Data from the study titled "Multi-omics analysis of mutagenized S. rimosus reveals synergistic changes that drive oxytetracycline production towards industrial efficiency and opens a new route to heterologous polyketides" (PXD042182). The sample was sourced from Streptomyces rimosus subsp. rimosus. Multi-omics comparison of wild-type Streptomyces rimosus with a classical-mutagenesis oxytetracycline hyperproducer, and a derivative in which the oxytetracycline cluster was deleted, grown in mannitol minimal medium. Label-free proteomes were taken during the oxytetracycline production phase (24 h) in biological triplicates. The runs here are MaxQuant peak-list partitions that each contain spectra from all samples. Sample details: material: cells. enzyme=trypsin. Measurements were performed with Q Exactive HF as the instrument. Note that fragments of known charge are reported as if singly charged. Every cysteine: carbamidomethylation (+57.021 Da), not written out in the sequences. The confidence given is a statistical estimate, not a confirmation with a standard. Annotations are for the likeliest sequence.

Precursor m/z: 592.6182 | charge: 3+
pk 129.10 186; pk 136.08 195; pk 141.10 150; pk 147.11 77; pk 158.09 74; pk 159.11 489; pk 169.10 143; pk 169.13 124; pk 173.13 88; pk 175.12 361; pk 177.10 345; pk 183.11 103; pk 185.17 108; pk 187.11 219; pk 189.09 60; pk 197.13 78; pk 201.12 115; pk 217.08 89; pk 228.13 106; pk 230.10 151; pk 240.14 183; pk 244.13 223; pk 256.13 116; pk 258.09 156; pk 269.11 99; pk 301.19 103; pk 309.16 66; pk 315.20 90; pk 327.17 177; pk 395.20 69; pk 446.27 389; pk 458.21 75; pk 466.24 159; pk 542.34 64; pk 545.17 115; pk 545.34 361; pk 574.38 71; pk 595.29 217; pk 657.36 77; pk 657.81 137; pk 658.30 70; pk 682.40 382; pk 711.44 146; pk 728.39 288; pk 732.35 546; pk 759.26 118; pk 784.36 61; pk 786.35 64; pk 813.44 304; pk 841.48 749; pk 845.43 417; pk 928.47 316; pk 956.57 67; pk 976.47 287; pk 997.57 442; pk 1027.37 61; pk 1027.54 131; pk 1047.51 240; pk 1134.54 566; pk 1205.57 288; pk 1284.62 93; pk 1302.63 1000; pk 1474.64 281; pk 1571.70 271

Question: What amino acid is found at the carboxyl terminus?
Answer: Residue: arginine (R).

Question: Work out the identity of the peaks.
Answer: 175.12 = y1 +R; 395.20 = y3 +GY; 466.24 = y4 +A; 595.29 = y5 +E; 732.35 = y6 +H; 845.43 = y7 +L; 976.47 = y8 +M; 1047.51 = y9 +A; 1134.54 = y10 +S; 1205.57 = y11 +A; 1302.63 = y12 +P; 158.09 = y1-NH3; 1284.62 = y12-H2O; 240.14 = b3-H2O; 327.17 = b4-H2O; 256.13 = internal PAS; 458.21 = internal PASAM; 136.08 = immonium Y

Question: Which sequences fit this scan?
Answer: GSLSEPASAMLHEAGYR [confident, 99%]